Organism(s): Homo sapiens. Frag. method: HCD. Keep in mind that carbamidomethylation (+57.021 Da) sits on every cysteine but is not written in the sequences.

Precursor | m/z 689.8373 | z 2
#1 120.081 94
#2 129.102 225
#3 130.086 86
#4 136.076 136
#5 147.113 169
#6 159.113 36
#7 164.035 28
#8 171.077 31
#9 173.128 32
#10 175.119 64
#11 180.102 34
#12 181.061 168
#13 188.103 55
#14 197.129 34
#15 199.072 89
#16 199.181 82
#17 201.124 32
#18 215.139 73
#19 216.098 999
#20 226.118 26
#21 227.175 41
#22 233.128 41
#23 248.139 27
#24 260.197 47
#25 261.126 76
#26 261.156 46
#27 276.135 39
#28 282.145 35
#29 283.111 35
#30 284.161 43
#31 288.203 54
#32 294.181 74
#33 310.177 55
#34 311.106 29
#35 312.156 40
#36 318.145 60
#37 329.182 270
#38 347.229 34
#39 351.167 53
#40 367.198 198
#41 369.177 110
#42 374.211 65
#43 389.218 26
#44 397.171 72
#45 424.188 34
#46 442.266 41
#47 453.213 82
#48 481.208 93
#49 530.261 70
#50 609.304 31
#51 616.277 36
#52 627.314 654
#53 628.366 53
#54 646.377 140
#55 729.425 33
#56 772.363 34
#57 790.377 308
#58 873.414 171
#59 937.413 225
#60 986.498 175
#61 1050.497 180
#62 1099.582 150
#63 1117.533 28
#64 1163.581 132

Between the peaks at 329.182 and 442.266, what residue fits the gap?
Peak-to-peak difference 113.084; matches leucine or isoleucine (L/I), residue mass 113.084.

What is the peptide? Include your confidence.
SQLLM[Oxidation]YPYGYK
Certainty: 99%

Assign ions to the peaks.
129.102 y1-H2O; 130.086 y1-NH3; 136.076 imm. Y; 147.113 y1; 188.103 a2; 199.072 b2-NH3; 199.181 int(LL-CO); 216.098 b2; 227.175 int(LL); 261.126 int(LM[Oxidation]); 283.111 int(M[Oxidation]Y-CO); 310.177 y2; 311.106 int(M[Oxidation]Y); 312.156 b3-NH3; 318.145 int(PYG); 329.182 b3; 367.198 y3; 374.211 int(LLM[Oxidation]); 424.188 int(LM[Oxidation]Y); 442.266 b4; 481.208 int(YPYG); 530.261 y4; 627.314 y5; 790.377 y6; 873.414 y7-CH4SO; 937.413 y7; 986.498 y8-CH4SO; 1050.497 y8; 1099.582 y9-CH4SO; 1163.581 y9

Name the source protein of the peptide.
Carboxypeptidase A1 (CPA1, P15085), residues 309 to 319.

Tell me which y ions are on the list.
y1, y2, y3, y4, y5, y6, y7, y8 and y9.

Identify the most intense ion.
m/z 216.098 corresponds to b2, i.e. the first 2 residues (SQ), charge 1+.